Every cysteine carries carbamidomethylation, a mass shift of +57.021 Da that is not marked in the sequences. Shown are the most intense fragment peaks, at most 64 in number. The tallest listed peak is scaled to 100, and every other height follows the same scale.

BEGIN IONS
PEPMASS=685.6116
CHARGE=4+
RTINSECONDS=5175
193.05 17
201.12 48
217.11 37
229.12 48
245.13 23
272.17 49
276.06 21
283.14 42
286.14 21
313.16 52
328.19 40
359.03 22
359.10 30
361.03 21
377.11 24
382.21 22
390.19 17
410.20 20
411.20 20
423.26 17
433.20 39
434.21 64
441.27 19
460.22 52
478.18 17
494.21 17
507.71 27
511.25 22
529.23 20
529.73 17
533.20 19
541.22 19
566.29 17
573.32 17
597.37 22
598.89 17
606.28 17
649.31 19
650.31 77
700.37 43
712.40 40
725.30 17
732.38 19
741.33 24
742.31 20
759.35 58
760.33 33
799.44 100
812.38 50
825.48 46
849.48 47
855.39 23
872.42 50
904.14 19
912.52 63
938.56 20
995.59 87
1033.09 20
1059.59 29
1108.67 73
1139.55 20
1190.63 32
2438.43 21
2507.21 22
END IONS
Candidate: EK(+43.01)VETELQGVCDTVLGLLDSHLIK
Est. probability: 0.40
Neutral mass: 2738.417 Da
Interpreted peaks:
y5: 597.37
y6 +D: 712.40
y7 +L: 825.48
y8 +L: 938.56
y9 +G: 995.59
y10 +L: 1108.67
b6: 759.35
b2-H2O: 283.14
b3-H2O: 382.21
b4-H2O: 511.25
b6-H2O: 741.33
b6-NH3: 742.31
b10-NH3: 1139.55
b11-NH3²⁺: 650.31
internal CDT-H2O: 359.10
internal CDT: 377.11

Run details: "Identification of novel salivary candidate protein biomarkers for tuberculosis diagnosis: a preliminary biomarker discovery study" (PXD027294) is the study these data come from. The specimen is from Homo sapiens. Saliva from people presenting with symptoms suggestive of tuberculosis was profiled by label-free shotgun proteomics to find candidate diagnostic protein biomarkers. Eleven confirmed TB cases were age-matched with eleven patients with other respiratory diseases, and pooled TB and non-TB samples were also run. Sample details: material: saliva. Digestion protease: trypsin. Spectra were acquired by HCD fragmentation; the instrument was Q Exactive.